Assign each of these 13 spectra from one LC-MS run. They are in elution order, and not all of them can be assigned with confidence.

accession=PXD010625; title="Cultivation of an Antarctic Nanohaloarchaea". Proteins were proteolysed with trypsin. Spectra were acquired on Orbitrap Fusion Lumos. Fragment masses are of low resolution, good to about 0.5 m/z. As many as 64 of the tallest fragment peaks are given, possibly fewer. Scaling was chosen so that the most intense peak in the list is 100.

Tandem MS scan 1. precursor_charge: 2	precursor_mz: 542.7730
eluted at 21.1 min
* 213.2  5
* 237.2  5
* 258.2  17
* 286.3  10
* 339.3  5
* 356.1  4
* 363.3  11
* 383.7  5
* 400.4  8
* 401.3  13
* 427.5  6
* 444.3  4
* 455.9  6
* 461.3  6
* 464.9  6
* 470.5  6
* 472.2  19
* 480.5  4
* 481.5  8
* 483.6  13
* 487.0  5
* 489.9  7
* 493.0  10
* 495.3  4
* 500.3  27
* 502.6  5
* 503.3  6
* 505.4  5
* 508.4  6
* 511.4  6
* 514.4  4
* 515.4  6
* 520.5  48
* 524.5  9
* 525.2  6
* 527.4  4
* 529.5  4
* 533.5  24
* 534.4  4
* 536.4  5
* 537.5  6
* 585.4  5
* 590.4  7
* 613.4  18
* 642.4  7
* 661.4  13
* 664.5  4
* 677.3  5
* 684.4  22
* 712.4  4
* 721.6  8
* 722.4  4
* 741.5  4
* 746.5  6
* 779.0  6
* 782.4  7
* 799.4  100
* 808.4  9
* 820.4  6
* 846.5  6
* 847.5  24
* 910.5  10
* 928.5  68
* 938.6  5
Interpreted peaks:
y3 +STR 363.3
y4 +H 500.3
y5 +L 613.4
y6 +A 684.4
y7 +D 799.4
y7++ 400.4
y8 +E 928.5
b2 +[+57.0215]-VE 286.3
b3 +D 401.3
b4 +A 472.2
b5 +L 585.4
b6 +H 722.4
b8 +ST 910.5
y7-NH3 782.4
a4 444.3
a2 or y2-H2O 258.2
Ranking: {"[+57.0215]-VEDALHSTR": "75%", "VE[+57.0215]DALHSTR": "10%"}

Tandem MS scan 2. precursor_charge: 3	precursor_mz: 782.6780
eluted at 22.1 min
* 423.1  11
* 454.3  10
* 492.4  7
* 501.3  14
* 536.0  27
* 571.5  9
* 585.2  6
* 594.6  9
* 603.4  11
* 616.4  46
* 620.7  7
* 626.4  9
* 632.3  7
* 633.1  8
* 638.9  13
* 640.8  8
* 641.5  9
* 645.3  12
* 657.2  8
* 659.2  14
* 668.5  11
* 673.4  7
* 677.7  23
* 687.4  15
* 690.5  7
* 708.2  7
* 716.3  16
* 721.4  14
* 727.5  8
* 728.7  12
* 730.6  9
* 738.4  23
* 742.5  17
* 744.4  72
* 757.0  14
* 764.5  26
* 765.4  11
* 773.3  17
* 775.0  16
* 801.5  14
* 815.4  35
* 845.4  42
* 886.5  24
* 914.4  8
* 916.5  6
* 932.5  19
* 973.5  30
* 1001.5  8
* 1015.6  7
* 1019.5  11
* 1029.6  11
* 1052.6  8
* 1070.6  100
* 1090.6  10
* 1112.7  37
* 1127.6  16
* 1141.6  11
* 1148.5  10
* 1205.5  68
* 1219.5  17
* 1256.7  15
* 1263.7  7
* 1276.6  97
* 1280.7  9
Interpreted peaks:
y6 616.4
y7 +A 687.4
y8 +G 744.4
y9 +A 815.4
y10 +A 886.5
y11 +S 973.5
y12 +P 1070.6
y12++ 536.0
y13 +A 1141.6
y13++ 571.5
y14 +D 1256.7
b6 645.3
b7 +A 716.3
b8 +E 845.4
b9 +S 932.5
b10 +S 1019.5
b11 +A 1090.6
b12 +D 1205.5
b12++ 603.4
b13 +A 1276.6
b13++ 638.9
y8-NH3 727.5
y17-H2O++ 742.5
y23-H2O++ 1029.6
b10-H2O 1001.5
b4 or y5-H2O 501.3
b20++ or b9-H2O 914.4
Ranking: {"[+57.0215]-RGDDGSAESSADAPSAAGAPESAGR": "30%", "RGDD[+57.0215]GSAESSADAPSAAGAPESAGR": "20%", "RGD[+57.0215]DGSAESSADAPSAAGAPESAGR": "20%"}

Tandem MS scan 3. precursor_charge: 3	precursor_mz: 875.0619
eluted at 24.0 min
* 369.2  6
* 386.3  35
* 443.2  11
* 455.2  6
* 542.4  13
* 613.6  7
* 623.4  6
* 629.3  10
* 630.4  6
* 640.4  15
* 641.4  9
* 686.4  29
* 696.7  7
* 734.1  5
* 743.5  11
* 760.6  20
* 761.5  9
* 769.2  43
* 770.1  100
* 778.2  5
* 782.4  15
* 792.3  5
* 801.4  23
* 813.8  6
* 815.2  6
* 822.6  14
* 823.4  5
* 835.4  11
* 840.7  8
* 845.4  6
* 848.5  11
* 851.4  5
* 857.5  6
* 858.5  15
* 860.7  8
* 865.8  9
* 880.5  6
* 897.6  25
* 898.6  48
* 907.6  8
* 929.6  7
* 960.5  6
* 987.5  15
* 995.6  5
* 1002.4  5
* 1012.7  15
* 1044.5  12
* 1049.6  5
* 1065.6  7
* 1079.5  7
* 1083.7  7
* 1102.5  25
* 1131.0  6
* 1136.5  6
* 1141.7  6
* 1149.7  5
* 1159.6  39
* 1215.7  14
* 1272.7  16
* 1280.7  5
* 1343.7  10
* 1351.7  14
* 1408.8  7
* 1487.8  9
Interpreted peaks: no assignments
Ranking: unassigned

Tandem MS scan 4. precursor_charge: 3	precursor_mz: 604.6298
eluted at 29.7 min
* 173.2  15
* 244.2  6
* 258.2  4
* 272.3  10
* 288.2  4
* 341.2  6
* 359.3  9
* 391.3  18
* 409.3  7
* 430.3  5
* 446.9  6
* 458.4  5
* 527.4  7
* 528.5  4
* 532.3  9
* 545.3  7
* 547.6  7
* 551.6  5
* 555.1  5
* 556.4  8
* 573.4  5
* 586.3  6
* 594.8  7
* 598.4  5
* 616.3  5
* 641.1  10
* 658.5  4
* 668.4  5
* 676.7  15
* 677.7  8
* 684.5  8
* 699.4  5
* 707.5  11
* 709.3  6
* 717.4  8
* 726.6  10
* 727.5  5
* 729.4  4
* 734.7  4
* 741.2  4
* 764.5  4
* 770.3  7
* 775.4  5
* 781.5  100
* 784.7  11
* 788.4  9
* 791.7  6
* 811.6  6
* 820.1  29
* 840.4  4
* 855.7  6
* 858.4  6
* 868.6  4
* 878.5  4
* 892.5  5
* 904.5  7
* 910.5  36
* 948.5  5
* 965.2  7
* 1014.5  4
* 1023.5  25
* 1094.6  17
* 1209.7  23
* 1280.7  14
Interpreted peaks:
y2 +PR 272.3
y3 +H 409.3
y4 +F 556.4
y5 +Q 684.5
y6 +P 781.5
y7 +E 910.5
y8 +L 1023.5
y9 +A 1094.6
y10 +D 1209.7
y11 +A 1280.7
y11++ 641.1
y12++ +A 676.7
y13++ +T 726.6
y14++ +D 784.7
y15++ +A 820.1
y16++ +A 855.7
b2 +TA 173.2
b3 +A 244.2
b8 717.4
b9 +A 788.4
y6-NH3 764.5
y7-H2O 892.5
b4-H2O 341.2
b8-H2O 699.4
b4 or b8++ 359.3
y3-H2O or y6++ 391.3
Ranking: {"TAADTAADALEPQFHPR via the M+1 peak": "99%"}

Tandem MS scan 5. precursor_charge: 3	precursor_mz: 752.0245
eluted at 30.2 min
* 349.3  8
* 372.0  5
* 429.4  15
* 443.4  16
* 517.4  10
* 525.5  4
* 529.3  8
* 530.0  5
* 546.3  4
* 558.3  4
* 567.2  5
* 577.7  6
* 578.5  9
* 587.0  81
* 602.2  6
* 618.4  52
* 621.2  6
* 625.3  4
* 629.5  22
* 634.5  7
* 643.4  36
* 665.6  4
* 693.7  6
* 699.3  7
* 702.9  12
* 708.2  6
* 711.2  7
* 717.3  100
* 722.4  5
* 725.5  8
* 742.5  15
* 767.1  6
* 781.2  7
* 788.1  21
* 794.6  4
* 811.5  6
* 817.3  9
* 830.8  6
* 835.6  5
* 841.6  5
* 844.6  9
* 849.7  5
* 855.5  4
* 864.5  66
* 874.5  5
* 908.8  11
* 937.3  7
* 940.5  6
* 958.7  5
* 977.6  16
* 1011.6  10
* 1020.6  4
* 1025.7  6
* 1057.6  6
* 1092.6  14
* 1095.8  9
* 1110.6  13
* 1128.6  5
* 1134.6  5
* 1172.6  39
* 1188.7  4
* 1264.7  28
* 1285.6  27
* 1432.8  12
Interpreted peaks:
y4 517.4
y5 +T 618.4
y7 +FV 864.5
y8 +L 977.6
y9 +D 1092.6
y11 +GD 1264.7
b5 529.3
b6-H2O 699.3
b6 or y6 717.3
Ranking: {"VGDRTM[+57.0215]IC[+57.0215]GDDLFVTNVER": "30%", "[+57.0215]-VGDRTMIC[+57.0215]GDDLFVTNVER": "20%", "VGD[+57.0215]RTMIC[+57.0215]GDDLFVTNVER": "10%", "VGDRTMIC[+57.0215]GD[+57.0215]DLFVTNVER": "10%"}

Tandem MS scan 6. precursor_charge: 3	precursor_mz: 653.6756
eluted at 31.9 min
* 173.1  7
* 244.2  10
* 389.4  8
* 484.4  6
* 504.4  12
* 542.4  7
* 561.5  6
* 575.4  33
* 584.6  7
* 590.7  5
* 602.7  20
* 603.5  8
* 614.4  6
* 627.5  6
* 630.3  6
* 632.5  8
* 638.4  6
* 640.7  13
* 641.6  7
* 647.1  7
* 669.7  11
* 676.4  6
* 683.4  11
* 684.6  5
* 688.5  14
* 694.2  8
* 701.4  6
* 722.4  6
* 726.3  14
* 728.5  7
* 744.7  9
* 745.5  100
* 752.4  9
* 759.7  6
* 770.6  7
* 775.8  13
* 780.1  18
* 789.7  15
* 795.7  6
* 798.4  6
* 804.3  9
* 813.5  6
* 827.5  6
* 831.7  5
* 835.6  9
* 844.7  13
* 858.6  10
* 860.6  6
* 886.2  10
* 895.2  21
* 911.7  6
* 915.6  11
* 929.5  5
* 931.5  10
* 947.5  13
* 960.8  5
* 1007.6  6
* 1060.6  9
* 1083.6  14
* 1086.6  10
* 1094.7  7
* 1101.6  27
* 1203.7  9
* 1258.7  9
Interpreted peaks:
y3 +LTR 389.4
y4 +D 504.4
y5 +A 575.4
y6 +L 688.5
y7 +G 745.5
y8 +I 858.6
y9 +G 915.6
y13 1258.7
y14++ +K 694.2
y15++ +T 744.7
y16++ +A 780.1
y17++ +E 844.7
y18++ +T 895.2
b7 701.4
b10 +GNG 929.5
b12 +N[+0.9840]G 1101.6
y17-H2O++ 835.6
y18-H2O++ 886.2
b7-H2O 683.4
b12-H2O 1083.6
b12-H2O++ 542.4
b14-H2O++ 627.5
a3 244.2
b7-H2O iso1 684.6
Ranking: {"GLTEATKGNGN[+0.9840]GIGLADLTR": "70%", "GLTEATKGN[+0.9840]GNGIGLADLTR": "25%"}

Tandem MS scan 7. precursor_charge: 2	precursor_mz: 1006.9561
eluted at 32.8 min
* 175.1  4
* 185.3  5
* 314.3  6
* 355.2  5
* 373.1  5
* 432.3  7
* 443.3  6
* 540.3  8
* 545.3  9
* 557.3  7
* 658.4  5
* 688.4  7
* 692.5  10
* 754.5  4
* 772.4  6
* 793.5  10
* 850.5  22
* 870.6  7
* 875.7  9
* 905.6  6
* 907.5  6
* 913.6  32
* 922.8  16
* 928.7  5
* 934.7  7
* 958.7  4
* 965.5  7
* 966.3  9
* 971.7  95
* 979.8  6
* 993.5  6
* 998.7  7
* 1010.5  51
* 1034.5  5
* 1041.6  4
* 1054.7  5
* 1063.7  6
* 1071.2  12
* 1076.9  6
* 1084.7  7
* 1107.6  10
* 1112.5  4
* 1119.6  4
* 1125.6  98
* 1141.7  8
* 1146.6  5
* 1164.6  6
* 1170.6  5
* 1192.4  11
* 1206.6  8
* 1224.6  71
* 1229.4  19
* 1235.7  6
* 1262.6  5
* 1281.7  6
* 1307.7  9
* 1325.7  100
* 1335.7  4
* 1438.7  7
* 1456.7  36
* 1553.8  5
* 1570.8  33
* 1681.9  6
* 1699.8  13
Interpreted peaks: no assignments
Ranking: unknown

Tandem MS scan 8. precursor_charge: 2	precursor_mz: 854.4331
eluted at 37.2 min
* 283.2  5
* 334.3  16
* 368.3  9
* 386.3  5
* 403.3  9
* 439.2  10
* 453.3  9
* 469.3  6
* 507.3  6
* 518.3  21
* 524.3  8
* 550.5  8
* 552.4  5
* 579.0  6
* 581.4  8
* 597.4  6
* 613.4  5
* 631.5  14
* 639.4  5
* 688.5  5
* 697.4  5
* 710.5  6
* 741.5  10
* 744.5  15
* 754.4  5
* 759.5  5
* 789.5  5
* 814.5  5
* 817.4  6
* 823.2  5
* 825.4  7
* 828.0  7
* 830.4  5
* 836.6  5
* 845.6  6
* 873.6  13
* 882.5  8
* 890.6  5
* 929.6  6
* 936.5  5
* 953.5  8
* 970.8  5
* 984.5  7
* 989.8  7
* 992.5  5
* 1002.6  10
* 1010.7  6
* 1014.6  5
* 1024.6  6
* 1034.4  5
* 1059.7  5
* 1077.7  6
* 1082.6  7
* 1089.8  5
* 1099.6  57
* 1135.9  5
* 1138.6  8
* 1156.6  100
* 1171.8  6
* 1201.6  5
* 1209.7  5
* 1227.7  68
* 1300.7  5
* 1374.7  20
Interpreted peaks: no assignments
Ranking: not identified

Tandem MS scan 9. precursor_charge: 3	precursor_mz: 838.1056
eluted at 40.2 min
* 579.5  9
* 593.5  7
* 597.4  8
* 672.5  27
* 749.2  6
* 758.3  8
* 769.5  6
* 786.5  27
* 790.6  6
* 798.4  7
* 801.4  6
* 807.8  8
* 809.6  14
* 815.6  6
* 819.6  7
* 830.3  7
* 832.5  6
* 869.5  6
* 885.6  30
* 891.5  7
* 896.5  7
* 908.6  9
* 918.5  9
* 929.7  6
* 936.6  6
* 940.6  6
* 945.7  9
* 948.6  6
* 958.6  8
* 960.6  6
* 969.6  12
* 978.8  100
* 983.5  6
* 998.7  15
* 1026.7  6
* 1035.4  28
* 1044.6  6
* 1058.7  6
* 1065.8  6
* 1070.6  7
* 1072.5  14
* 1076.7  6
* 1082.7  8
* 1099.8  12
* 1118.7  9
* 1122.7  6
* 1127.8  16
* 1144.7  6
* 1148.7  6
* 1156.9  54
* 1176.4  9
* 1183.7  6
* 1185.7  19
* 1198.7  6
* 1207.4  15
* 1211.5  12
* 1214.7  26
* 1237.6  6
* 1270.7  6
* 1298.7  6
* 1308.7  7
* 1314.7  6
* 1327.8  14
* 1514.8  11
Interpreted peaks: no assignments
Ranking: no peptide assigned

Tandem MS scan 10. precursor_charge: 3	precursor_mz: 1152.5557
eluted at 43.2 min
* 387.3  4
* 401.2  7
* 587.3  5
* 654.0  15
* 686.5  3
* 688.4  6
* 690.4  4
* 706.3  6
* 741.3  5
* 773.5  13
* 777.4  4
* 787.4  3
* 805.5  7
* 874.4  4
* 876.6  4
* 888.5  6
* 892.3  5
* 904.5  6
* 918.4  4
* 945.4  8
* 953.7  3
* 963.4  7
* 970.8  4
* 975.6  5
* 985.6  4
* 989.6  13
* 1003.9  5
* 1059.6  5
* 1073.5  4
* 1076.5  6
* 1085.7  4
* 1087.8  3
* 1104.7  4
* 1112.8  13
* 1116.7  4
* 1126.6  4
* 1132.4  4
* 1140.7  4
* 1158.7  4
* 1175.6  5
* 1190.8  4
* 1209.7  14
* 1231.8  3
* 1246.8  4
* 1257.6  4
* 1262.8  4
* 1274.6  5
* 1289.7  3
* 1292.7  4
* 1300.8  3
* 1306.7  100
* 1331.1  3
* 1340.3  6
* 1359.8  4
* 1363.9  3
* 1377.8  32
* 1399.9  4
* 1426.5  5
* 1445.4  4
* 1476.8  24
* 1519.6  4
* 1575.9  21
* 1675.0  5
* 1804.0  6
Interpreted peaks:
y3 +VLR 387.3
y6 +ALD 686.5
y7 +S 773.5
y8 +D 888.5
y9 +T 989.6
y11 +GY 1209.7
y12 +P 1306.7
y12++ 654.0
y13 +A 1377.8
y14 +V 1476.8
y15 +V 1575.9
y16 +V 1675.0
y17 +E 1804.0
y22++ 1190.8
y25++ +DAI 1340.3
y27++ +TA 1426.5
b6 706.3
b7 +A 777.4
b8 +D 892.3
b9 +A 963.4
b10 +I 1076.5
b11 +V 1175.6
y12-NH3 1289.7
y13-H2O 1359.8
b3-H2O 401.2
b5-H2O 587.3
b8-H2O 874.4
Ranking: {"EC[+57.0215]D[+14.0157]ADTADAIVDSFKEVVVAPGYTDSALDVLR": "55%", "E[+14.0157]C[+57.0215]DADTADAIVDSFKEVVVAPGYTDSALDVLR": "20%", "EC[+57.0215]DAD[+14.0157]TADAIVDSFKEVVVAPGYTDSALDVLR": "10%"}

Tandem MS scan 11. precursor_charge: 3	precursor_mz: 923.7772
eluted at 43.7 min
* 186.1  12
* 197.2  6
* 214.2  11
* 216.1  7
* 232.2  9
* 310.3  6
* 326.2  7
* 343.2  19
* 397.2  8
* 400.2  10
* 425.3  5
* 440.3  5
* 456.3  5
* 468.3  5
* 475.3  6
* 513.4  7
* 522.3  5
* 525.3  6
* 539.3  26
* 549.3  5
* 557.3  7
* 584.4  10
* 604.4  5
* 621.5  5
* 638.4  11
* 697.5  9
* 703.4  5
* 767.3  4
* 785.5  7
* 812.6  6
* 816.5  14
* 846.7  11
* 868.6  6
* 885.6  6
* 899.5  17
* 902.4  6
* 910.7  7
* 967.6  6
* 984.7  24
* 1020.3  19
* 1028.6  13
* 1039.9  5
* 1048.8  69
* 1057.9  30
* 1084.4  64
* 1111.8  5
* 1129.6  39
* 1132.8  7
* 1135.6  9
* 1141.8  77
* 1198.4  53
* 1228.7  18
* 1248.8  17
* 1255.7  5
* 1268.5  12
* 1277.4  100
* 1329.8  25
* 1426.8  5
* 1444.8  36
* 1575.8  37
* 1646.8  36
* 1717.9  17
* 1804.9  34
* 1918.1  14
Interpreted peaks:
y2 +GR 232.2
y5 +GAD 475.3
y6 +E 604.4
y7 +V 703.4
y8 +L 816.5
y11 +FGD 1135.6
y16++ 846.7
y18++ +FE 984.7
y19++ +A 1020.3
y20++ +G 1048.8
y21++ +A 1084.4
y22++ +D 1141.8
y23++ +L 1198.4
y24++ +T 1248.8
y25++ +G 1277.4
b2 +SQ 216.1
b11++ 539.3
y2-H2O 214.2
y4-H2O 400.2
b6-H2O 584.4
Ranking: {"SQGTLDAGAFEATLRDFGDLVEGADGR via the M+1 peak": "99%"}

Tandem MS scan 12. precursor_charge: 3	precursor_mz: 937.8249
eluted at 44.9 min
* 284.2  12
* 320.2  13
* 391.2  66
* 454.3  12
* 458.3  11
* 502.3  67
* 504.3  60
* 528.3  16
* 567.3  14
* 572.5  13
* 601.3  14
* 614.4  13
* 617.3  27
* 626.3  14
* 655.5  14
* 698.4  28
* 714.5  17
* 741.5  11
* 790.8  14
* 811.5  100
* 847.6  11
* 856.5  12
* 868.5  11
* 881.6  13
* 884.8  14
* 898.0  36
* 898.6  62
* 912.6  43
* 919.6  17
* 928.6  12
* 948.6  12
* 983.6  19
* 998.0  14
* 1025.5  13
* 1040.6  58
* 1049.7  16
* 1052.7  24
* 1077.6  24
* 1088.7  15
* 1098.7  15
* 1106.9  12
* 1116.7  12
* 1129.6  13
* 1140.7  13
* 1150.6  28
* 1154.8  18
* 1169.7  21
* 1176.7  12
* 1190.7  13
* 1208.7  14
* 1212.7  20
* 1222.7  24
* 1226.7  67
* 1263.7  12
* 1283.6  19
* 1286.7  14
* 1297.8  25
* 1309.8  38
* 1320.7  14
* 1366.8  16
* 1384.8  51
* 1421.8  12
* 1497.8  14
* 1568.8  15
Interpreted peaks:
y4 502.3
y5 +V 601.3
y7 +PL 811.5
y8 +T 912.6
y9 +A 983.6
y10 +G 1040.6
y11 +E 1169.7
y12 +G 1226.7
y13 +A 1297.8
y14 +S 1384.8
y15 +I 1497.8
y16 +A 1568.8
y23++ 1154.8
b2 +[+57.0215]-FD 320.2
b3 +A 391.2
b4 +L 504.3
b5 +L 617.3
y12-H2O 1208.7
a12 1286.7
y6 or b6 714.5
y21++ or b21++ 1049.7
Ranking: {"[+57.0215]-FDALLPFPADVAISAGEGATPLVPTER": "65%", "FD[+57.0215]ALLPFPADVAISAGEGATPLVPTER": "5%"}

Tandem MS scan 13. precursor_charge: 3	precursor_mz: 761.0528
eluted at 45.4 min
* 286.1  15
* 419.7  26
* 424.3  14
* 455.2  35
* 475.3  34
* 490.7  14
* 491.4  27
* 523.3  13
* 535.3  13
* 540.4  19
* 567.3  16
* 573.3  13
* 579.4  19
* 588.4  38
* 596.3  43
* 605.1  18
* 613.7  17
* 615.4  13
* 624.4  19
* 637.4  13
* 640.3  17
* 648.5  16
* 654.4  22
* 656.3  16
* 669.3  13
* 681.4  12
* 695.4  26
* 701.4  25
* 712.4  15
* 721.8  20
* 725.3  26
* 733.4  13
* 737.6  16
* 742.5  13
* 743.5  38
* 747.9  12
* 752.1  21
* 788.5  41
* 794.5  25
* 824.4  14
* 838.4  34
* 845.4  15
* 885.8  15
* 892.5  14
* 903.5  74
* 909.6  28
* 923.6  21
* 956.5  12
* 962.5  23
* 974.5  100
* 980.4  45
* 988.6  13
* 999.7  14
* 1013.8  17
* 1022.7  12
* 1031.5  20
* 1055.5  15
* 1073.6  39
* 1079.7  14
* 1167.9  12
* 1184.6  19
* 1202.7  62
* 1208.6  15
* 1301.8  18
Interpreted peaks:
y4 475.3
y5 +L 588.4
y6 +L 701.4
y7 +S 788.5
y8 +D 903.5
y9 +A 974.5
y10 +V 1073.6
y11 +E 1202.7
y12 +V 1301.8
b2 +[+57.0215]-NN 286.1
b6 596.3
b8 +LE 838.4
b9 +A 909.6
b10 +A 980.4
b11 +V 1079.7
b11++ 540.4
b12 +E 1208.6
b12++ 605.1
b13++ +V 654.4
y9-H2O 956.5
y11-H2O 1184.6
b9-NH3 892.5
b10-H2O 962.5
y21++ or y10-H2O 1055.5
Ranking: {"[+57.0215]-NNPGGVLEAAVEVADSLLNEGR": "60%"}